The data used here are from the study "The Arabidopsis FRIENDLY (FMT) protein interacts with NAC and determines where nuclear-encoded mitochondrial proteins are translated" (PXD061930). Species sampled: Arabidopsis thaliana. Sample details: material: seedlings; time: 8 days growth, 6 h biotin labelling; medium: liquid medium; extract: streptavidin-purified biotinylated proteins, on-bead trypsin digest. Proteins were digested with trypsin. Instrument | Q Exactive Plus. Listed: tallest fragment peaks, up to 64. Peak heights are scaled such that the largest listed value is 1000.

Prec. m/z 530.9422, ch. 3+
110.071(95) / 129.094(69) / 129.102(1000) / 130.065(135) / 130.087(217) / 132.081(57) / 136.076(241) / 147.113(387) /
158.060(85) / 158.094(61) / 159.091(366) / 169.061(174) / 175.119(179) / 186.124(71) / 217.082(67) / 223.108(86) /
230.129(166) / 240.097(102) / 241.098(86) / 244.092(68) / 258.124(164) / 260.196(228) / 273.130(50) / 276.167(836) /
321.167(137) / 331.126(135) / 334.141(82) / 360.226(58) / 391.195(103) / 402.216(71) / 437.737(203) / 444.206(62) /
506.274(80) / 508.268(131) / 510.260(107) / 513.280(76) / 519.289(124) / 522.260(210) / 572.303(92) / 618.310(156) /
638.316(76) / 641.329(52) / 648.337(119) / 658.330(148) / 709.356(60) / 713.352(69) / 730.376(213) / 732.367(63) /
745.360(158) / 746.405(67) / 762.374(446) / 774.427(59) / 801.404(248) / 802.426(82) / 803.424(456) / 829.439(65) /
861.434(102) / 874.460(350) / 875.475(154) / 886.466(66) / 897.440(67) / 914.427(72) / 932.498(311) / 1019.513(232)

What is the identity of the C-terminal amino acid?
R, arginine.

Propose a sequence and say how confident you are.
KSENISAVNEKDTR
How sure: 0.99
Also possible: none close

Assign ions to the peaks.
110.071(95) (n/a) / 129.094(69) (n/a) / 129.102(1000) (n/a) / 130.065(135) (n/a) / 130.087(217) (n/a) / 132.081(57) (n/a) / 136.076(241) (n/a) / 147.113(387) (n/a) /
158.060(85) (n/a) / 158.094(61) (y1-NH3) / 159.091(366) (n/a) / 169.061(174) (n/a) / 175.119(179) (y1) / 186.124(71) (n/a) / 217.082(67) (n/a) / 223.108(86) (n/a) /
230.129(166) (n/a) / 240.097(102) (n/a) / 241.098(86) (n/a) / 244.092(68) (n/a) / 258.124(164) (n/a) / 260.196(228) (n/a) / 273.130(50) (n/a) / 276.167(836) (y2) /
321.167(137) (b6-H2O(2+)) / 331.126(135) (internal-SEN) / 334.141(82) (n/a) / 360.226(58) (n/a) / 391.195(103) (y3) / 402.216(71) (n/a) / 437.737(203) (n/a) / 444.206(62) (internal-SENI) /
506.274(80) (n/a) / 508.268(131) (n/a) / 510.260(107) (y9(2+)) / 513.280(76) (n/a) / 519.289(124) (y4) / 522.260(210) (n/a) / 572.303(92) (b5) / 618.310(156) (n/a) /
638.316(76) (n/a) / 641.329(52) (b6-H2O) / 648.337(119) (y5) / 658.330(148) (b12(2+)) / 709.356(60) (n/a) / 713.352(69) (b7-NH3) / 730.376(213) (b7) / 732.367(63) (n/a) /
745.360(158) (n/a) / 746.405(67) (n/a) / 762.374(446) (y6) / 774.427(59) (n/a) / 801.404(248) (n/a) / 802.426(82) (n/a) / 803.424(456) (n/a) / 829.439(65) (b8) /
861.434(102) (y7) / 874.460(350) (n/a) / 875.475(154) (n/a) / 886.466(66) (n/a) / 897.440(67) (n/a) / 914.427(72) (n/a) / 932.498(311) (n/a) / 1019.513(232) (y9)

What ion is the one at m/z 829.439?
The ion at m/z 829.439 is b8, corresponding to the first 8 residues (KSENISAV), charge 1+.

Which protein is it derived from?
Protein REDUCED CHLOROPLAST COVERAGE 3 (REC3, F4HZK4), residues 590 to 603 (other genes whose proteins hold it: 3).